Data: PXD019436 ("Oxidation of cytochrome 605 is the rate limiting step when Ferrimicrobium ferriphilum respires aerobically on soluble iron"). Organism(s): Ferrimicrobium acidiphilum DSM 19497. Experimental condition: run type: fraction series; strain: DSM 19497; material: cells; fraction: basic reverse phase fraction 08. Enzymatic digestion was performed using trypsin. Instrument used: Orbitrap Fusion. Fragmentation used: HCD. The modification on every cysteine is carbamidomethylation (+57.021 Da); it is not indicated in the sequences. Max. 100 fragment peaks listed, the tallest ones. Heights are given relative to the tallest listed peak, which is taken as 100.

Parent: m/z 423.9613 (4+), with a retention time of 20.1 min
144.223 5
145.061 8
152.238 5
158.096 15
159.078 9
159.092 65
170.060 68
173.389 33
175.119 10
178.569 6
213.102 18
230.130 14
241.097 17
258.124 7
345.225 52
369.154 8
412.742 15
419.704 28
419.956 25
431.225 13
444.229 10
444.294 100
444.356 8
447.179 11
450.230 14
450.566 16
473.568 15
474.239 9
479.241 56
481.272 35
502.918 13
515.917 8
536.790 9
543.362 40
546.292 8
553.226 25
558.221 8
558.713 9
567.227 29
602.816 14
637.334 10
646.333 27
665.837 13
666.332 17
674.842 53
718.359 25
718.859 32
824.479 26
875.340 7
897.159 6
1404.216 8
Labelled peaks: 175.119 (y1 +R) | 345.225 (y3 +GL) | 444.294 (y4 +V) | 543.362 (y5 +V) | 824.479 (y8 +GSH) | 412.742 (y8^2) | 481.272 (y9^2 +H) | 602.816 (y11^2 +NE) | 646.333 (y12^2 +S) | 431.225 (y12^3) | 674.842 (y13^2 +G) | 450.230 (y13^3) | 718.359 (y14^2 +S) | 479.241 (y14^3) | 502.918 (y15^3 +A) | 258.124 (b2 +WA) | 536.790 (y10-H2O^2) | 665.837 (y13-H2O^2) | 666.332 (y13-NH3^2) | 567.227 (b11-NH3^2) | 230.130 (a2) | 419.704 (p-NH3^4) | 145.061 (internal-SG) | 159.078 (internal-AS) | 159.092 (immonium W) | 419.956 (p-NH3^4 M+1) | 450.566 (y13^3 M+1) | 718.859 (y14^2 M+1)
Putative IDs: {"WASGSNEHGSHVVGLR": "very strong, 99%"}
Modifications: none; Molecular formula: C72H109N25O23; Cleavages seen: 11 of 15; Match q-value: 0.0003; Precursor neutral mass: 1691.816 Da; Stretches of unproven order: N6-E7, G9-H11, G14-L15